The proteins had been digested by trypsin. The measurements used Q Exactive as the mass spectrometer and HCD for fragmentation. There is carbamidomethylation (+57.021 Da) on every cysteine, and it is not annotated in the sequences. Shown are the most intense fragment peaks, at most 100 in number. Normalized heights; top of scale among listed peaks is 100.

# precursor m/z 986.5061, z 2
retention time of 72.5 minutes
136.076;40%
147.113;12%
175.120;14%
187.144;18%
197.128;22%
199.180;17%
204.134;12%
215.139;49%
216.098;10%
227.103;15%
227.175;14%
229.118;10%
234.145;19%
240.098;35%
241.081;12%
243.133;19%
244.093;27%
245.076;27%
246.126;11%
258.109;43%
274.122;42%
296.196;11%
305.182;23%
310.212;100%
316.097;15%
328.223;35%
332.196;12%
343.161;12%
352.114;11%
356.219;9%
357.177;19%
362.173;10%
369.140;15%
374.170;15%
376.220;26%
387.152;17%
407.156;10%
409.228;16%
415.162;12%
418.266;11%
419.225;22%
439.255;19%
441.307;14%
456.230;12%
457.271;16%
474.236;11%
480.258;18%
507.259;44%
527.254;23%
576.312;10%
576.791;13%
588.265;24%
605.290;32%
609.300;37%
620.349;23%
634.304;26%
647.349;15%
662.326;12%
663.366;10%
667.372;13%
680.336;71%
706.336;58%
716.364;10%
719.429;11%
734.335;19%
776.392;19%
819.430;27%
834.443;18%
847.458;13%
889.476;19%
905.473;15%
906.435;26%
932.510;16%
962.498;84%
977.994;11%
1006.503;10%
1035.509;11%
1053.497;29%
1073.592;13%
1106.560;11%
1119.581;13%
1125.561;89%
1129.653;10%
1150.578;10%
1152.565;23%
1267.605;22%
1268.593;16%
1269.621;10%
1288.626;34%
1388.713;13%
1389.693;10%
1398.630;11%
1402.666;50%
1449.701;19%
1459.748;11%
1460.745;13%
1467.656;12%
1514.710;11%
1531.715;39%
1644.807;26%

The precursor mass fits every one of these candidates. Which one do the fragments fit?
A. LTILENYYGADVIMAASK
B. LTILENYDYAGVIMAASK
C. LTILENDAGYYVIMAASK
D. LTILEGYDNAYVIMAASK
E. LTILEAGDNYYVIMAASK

A - LTILENYYGADVIMAASK. The number of matched b and y ions is 18 for A, 16 for B, 13 for C, 13 for D and 12 for E.

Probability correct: 99%
Fragment assignments:
imm Y 136.076
y1 147.113
a2 187.144
b2-H2O 197.128
b2 215.139
y2 234.145
int GAD 244.093
int MAA 274.122
y3 305.182
b3-H2O 310.212
b3 328.223
int GADV 343.161
int ILE 356.219
int LEN 357.177
y4 376.220
int ENY 407.156
b4 441.307
y5 507.259
y6 620.349
b6-NH3 667.372
y8 834.443
b7 847.458
y9 905.473
y10 962.498
p-NH3++ 977.994
y11 1125.561
y12 1288.626
y13 1402.666
y14 1531.715
y15 1644.807